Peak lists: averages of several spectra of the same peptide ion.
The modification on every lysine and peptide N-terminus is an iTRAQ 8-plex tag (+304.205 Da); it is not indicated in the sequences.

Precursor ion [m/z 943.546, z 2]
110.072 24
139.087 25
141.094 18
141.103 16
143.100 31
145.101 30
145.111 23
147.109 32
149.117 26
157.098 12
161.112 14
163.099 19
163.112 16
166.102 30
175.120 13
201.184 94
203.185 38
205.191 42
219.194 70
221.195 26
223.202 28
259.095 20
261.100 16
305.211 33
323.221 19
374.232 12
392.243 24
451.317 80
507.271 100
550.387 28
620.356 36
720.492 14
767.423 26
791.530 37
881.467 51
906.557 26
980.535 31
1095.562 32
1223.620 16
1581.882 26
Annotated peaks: 507.27: b2 | 451.32: y1 | 881.47: b5 | 791.53: y5 | 620.36: b3 | 305.21: intact tag | 1095.56: b7 | 980.54: b6 | 550.39: y2 | 906.56: y6 | 767.42: b4 | 392.24: b1 | 1223.62: b9 | 720.49: y4
Leading candidate: SDLFNVN[+0.9840]AGIVK
Estimated confidence: almost certain, 99%
Molecular formula: C71[13C]14H140N20[15N]2O25
Matched intensity: 43%
From protein: Malate dehydrogenase (mdh, P61889)
Residues: 88-99

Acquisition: Taxonomy: Escherichia coli. Fragmentation: HCD.